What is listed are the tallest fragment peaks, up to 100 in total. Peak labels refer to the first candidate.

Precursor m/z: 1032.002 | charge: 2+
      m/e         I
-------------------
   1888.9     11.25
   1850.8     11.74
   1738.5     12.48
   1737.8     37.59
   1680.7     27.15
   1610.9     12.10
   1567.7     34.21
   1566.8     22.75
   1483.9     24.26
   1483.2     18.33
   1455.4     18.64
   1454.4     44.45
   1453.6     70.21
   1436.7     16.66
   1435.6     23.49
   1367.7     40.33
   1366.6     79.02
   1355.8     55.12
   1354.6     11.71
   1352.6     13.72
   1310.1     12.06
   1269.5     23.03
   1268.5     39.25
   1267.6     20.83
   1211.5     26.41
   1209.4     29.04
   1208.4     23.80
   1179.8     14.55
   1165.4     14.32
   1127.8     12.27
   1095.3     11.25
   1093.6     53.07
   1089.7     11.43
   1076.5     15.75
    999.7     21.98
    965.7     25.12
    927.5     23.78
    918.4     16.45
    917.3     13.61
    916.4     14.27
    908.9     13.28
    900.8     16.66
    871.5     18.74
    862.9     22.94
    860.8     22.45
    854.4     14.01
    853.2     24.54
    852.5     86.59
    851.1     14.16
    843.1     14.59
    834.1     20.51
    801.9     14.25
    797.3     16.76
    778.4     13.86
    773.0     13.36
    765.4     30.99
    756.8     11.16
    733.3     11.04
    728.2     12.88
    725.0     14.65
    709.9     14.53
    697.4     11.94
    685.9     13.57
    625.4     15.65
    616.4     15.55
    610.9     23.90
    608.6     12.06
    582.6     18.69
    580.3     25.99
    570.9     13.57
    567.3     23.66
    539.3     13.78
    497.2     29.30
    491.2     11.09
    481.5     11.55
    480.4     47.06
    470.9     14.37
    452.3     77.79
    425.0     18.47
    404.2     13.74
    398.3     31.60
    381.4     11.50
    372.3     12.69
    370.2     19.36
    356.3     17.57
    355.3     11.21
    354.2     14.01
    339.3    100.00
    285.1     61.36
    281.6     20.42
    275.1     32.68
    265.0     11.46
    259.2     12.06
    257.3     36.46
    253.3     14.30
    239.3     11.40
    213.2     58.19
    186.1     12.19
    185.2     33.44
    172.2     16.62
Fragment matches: 275.1 = y2+ | 404.2 = y3+ | 491.2 = y4+ | 765.4 = y6+ | 852.5 = y7+ | 1093.6 = y9+ | 1208.4 = y10+ | 1366.6 = y12+ | 1453.6 = y13+ | 1566.8 = y14+ | 1680.7 = y15+ | 1737.8 = y16+ | 1850.8 = y17+ | 213.2 = b2+ | 497.2 = b5+ | 697.4 = b7+ | 1211.5 = b12+ | 257.3 = y2-H2O+ | 1076.5 = y9-NH3+ | 1435.6 = y13-H2O+ | 480.4 = b5-NH3+ | 185.2 = a2+ | 481.5 = b5-NH3+ isotope | 1367.7 = y12+ isotope | 1436.7 = y13-H2O+ isotope | 1454.4 = y13+ isotope
Best candidate: LVLGNLSGTDQLSC(+57.02)NSEQK, high
Organism: Homo sapiens; Measured neutral mass: 2061.989 Da

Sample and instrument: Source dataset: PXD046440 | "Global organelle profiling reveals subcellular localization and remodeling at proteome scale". Species listed for the study: Homo sapiens and Human coronavirus OC43. The study maps the subcellular location of human proteins by immuno-capture of organelles and subcellular structures from HEK293 cells carrying CRISPR-introduced endogenous tags, followed by mass spectrometry. It also profiles how protein localization changes after infection with coronavirus OC43. A centrifugation-based nuclear/organelle/cytosol fractionation complements the immunoprecipitations. Native immunoprecipitation of endogenously tagged proteins from HEK293 cells, on-bead tryptic digestion; reverse-phase nanoLC (EasyNano 1200) coupled to Orbitrap Fusion Lumos. Sample details: strain: HEK293; material: cells. Proteins were subjected to digestion with trypsin. Data were collected with HCD fragmentation on Orbitrap Fusion Lumos. Fragment m/z values are accurate only to about 0.5.